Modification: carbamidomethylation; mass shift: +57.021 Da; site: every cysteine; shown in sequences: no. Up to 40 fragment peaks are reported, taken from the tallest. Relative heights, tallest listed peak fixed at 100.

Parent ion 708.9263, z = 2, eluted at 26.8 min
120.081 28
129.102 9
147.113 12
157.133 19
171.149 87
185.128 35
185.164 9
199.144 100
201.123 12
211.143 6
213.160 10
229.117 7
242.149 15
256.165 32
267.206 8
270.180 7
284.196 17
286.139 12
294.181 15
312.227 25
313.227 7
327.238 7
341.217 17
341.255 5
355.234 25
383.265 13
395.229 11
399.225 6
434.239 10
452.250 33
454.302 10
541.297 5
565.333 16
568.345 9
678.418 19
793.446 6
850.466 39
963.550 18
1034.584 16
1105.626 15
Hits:
1. VVIAAIGDLLGTFK (99%)
Elemental formula: C67H113N15O18; Precursor error: -0.5 ppm; Explained intensity: 91%; Bonds covered: 12 of 13; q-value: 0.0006
Identified fragments: y1 147.113; y2 294.181; y3 395.229; y4 452.250; y5 565.333; y6 678.418; y7 793.446; y8 850.466; y9 963.550; y10 1034.584; y11 1105.626; b2 199.144; b3 312.227; b4 383.265; b5 454.302; y1-18 129.102; y4-18 434.239; a2 171.149; IA-28 internal 157.133; IA internal 185.128; VI-28 internal 185.164; DL-28 internal 201.123; VI internal 213.160; DL internal 229.117; AIG internal 242.149; IAA internal 256.165; VIA internal 284.196; IGD internal 286.139; VIAA internal 355.234; IGDL internal 399.225; immonium F 120.081

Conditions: The protein sample was treated with trypsin for digestion. Fragment spectra were generated by HCD and measured on Q Exactive.